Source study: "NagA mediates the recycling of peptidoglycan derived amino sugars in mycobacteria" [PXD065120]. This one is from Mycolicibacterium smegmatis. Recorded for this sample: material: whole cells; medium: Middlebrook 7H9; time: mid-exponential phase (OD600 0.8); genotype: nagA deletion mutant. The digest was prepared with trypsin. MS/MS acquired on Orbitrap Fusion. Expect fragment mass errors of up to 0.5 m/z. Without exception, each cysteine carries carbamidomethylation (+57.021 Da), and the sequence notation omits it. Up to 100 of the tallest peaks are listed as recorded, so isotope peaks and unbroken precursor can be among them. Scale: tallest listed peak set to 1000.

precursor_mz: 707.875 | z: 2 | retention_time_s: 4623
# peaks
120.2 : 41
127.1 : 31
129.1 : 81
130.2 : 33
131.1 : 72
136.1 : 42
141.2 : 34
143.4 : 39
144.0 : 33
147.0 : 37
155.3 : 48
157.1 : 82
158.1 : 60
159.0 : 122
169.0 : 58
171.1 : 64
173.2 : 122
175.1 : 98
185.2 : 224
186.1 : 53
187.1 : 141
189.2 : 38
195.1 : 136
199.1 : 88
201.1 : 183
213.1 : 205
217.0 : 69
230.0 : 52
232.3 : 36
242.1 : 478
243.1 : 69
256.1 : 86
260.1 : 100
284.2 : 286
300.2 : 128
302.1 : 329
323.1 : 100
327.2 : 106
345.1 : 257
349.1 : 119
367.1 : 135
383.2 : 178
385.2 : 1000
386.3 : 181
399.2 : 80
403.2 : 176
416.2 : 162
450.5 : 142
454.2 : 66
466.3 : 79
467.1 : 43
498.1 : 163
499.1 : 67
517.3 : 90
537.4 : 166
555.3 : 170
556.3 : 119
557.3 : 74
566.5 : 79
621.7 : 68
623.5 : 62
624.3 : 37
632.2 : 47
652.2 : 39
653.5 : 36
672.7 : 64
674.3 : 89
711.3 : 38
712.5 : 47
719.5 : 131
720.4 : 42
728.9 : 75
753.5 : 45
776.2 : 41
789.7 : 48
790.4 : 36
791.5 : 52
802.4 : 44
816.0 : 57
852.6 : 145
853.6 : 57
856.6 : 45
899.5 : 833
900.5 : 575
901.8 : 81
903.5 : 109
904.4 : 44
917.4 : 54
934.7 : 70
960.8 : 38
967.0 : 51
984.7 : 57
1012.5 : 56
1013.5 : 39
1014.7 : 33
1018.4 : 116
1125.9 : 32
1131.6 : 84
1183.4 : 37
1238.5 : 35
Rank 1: (ac)-TSATIPGLDTAPTK, 0.99
Formula: C61H103N15O23
Bonds covered: 10 of 13
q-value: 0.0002
From protein: Phosphoenolpyruvate carboxykinase [GTP] (pckG, A0QP32)
Residues: 2-15
Organism: Mycolicibacterium smegmatis
Residues whose order the peaks leave open: S2-A3, G7-L8, P12-T13
Explained peaks: 129.1 is y1-18 | 144.0 is b1 | 147.0 is y1 | 213.1 is b2-18 | 284.2 is b3-18 | 302.1 is b3 | 327.2 is y3-18 | 345.1 is y3 | 385.2 is b4-18 | 386.3 is b4-18 M+1 | 399.2 is y4-17 | 403.2 is b4 | 416.2 is y4 | 517.3 is y5 | 632.2 is y6 | 802.4 is y8 | 899.5 is y9 | 900.5 is y9 M+1 | 1012.5 is y10 | 1013.5 is y10 M+1